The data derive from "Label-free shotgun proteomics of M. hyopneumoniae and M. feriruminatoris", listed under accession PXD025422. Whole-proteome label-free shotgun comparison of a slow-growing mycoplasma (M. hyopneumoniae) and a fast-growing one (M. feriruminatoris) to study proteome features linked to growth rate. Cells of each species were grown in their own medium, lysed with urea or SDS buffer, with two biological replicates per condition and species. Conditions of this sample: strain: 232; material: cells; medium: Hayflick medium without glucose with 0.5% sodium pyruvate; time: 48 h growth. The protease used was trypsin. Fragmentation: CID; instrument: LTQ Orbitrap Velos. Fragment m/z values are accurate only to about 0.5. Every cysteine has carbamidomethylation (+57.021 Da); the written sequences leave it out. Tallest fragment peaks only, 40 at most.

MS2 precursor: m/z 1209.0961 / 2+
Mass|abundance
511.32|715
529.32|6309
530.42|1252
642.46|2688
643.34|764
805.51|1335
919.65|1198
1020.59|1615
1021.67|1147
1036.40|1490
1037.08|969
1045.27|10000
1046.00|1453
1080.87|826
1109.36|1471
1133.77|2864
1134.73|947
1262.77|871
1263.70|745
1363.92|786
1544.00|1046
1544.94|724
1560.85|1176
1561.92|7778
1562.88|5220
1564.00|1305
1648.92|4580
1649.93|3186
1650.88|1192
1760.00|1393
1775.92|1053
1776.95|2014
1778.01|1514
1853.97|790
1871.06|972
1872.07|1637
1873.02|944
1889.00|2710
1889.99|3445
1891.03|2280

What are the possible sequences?
AEGAPSQQSPTTELTNYLPDLGK [firm]

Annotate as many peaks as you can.
511.32 y5-H2O; 529.32 y5; 530.42 y5 13C; 642.46 y6; 643.34 y6 13C; 805.51 y7; 919.65 y8; 1020.59 y9; 1021.67 y9 13C; 1045.27 y19^2+; 1080.87 y20^2+; 1109.36 y21^2+; 1133.77 y10; 1134.73 y10 13C; 1262.77 y11; 1263.70 y11 13C; 1363.92 y12; 1561.92 y14; 1562.88 y14 13C; 1648.92 y15; 1649.93 y15 13C; 1760.00 y16-NH3; 1775.92 b17; 1776.95 y16; 1778.01 y16 13C; 1871.06 b18-H2O; 1889.00 b18; 1889.99 b18 13C

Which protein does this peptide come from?
Protein p97 cilium adhesin (P97, Q601L9, Mesomycoplasma hyopneumoniae), residues 1019 to 1041.

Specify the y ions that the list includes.
y5, y6, y7, y8, y9, y10, y11, y12, y14, y15, y16, y19, y20 and y21.

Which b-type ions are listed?
b17 and b18.